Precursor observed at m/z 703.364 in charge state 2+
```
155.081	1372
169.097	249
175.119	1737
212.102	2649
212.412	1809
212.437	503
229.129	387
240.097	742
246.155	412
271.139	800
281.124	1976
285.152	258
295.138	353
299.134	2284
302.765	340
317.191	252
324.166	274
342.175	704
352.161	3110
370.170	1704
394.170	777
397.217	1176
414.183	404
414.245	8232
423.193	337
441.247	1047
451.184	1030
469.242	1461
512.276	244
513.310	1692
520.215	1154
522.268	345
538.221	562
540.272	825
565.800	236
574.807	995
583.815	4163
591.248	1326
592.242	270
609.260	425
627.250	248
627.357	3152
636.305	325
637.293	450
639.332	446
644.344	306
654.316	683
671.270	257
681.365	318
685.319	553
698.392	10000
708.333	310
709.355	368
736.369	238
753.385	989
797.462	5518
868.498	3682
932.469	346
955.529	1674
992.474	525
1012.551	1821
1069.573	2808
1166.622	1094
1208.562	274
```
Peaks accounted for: 698.392 [y7+], 414.245 [y4+], 797.462 [y8+], 583.815 [y13++], 868.498 [y9+], 627.357 [y6+], 1069.573 [y12+], 212.102 [a2+], 299.134 [internal-PGGS], 1012.551 [y11+], 175.119 [y1+], 370.170 [internal-PGGSA], 513.310 [y5+], 955.529 [y10+], 469.242 [internal-PGGSAV], 155.081 [internal-PG], 591.248 [b7-H2O+], 397.217 [y4-NH3+], 520.215 [b6-H2O+], 1166.622 [y13+], 574.807 [y13-H2O++], 394.170 [b4+], 240.097 [b2+], 538.221 [b6+], 992.474 [b11+], 639.332 [y14-NH3++], 609.260 [b7+], 246.155 [y2+], 229.129 [y2-NH3+], 681.365 [y7-NH3+], 708.333 [b8+], 317.191 [y3+], 169.097 [internal-PA]
Suggested sequence: [Gln->pyro-Glu]-QQPGGSAVANVPAAR
Match confidence: 99%
Close rivals: none
Modifications: cyclisation to pyroglutamate on the N-terminus
Molecular formula: C59H96N20O20
Monoisotopic mass: 1404.7110 Da
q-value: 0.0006
Source protein: ubiquitinyl hydrolase 1 (CHLRE_05g234850v5, A0A2K3DSQ8)
Residues: 357-371
Species: Chlamydomonas reinhardtii
Precursor neutral mass: 1404.713 Da
Order not fixed by the main ion series: Q1-Q2

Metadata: Sample species: Chlamydomonas reinhardtii. Sample conditions: material: cells; extract: N-terminal peptides enriched by strong cation exchange; mix: wild type (light label) and metacaspase mutant (heavy label). The protease here was trypsin. Setup: Q Exactive HF, HCD.